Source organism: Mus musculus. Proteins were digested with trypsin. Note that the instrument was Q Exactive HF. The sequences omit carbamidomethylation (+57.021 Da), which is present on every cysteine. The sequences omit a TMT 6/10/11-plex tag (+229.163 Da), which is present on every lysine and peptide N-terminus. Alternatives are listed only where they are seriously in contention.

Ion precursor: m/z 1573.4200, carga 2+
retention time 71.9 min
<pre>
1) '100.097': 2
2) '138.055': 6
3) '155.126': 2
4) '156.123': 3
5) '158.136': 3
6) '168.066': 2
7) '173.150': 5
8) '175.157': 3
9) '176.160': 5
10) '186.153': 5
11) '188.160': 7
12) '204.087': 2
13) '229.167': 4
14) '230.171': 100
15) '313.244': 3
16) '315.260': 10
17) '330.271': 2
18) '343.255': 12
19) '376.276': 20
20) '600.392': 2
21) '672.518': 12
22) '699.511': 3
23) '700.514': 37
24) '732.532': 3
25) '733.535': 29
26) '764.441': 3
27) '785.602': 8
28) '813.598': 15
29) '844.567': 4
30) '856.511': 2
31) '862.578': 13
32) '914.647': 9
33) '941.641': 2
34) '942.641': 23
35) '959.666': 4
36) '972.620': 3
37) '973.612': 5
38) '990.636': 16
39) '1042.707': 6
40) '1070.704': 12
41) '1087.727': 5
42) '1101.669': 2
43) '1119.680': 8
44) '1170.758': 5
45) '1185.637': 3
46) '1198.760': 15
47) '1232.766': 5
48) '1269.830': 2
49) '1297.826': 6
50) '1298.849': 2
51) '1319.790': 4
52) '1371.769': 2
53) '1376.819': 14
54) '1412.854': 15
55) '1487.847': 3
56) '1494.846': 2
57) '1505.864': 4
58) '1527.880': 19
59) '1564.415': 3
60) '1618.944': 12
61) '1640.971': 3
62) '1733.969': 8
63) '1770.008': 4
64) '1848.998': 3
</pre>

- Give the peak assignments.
  230.171 = tag ion, 315.260 = a1, 343.255 = b1, 376.276 = y1, 600.392 = int KLE, 672.518 = a2, 700.514 = b2, 733.535 = y2, 764.441 = b9++, 785.602 = a3, 813.598 = b3, 844.567 = y3-H2O, 862.578 = y3, 914.647 = a4, 942.641 = b4, 972.620 = y4-H2O, 973.612 = y4-NH3, 990.636 = y4, 1042.707 = a5, 1070.704 = b5, 1101.669 = y5-H2O, 1119.680 = y5, 1170.758 = a6, 1198.760 = b6, 1232.766 = y6, 1269.830 = a7, 1297.826 = b7, 1319.790 = y7, 1376.819 = y8, 1412.854 = b8, 1487.847 = y9-H2O, 1505.864 = y9, 1527.880 = b9, 1564.415 = parent-H2O++, 1618.944 = y10, 1640.971 = b10, 1733.969 = y11, 1770.008 = b11, 1848.998 = y12

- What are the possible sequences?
  #1 IKLEQQVDDLEGSLEQEKK [confident, 99%]